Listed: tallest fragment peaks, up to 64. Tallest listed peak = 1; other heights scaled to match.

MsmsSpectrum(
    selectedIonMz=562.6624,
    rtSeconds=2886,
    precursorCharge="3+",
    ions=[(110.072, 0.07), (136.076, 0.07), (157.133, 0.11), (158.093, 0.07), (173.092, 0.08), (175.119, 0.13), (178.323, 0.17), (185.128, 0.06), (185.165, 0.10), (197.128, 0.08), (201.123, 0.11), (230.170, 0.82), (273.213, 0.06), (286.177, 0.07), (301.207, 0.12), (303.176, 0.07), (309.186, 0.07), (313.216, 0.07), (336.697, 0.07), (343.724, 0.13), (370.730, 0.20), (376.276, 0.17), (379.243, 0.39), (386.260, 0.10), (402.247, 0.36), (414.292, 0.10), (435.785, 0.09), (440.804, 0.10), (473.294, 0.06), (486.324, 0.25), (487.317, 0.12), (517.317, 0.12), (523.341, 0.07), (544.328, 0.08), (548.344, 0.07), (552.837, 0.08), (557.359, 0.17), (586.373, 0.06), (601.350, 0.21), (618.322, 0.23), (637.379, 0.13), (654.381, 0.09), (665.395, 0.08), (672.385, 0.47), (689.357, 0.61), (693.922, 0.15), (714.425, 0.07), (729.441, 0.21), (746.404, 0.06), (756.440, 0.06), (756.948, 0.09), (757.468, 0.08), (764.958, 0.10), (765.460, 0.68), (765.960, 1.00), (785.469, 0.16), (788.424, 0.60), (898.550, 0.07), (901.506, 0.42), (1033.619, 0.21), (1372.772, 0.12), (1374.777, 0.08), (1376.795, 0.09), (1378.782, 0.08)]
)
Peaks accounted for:
- y1-NH3, 158.093
- y1, 175.119
- whole tag, 230.170
- y3, 303.176
- b5²⁺, 336.697
- y4, 402.247
- int GAK(+229.16), 486.324
- int AK(+229.16)D, 544.328
- b4, 557.359
- int K(+229.16)DI, 586.373
- int GAK(+229.16)D, 601.350
- y6, 618.322
- b5-H2O, 654.381
- b5, 672.385
- y7, 689.357
- b14²⁺, 756.440
- b14²⁺ 13C, 756.948
- b6, 785.469
- y8, 788.424
- b7, 898.550
- y9, 901.506
ID: AGAK(+229.16)DILVATDVAGR - 98%
Elemental formula: C70[13C]4H129N20[15N]O23 | Calculated monoisotopic mass: 1684.9675 Da | Precursor error: -1.2 ppm | Intensity explained: 45%

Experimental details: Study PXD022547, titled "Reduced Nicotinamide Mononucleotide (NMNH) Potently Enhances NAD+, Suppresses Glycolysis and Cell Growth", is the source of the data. The biological source of the sample is Homo sapiens. Sample details: material: cultured cells. enzyme=trypsin. Instrument: Orbitrap Fusion Lumos; fragmentation: HCD.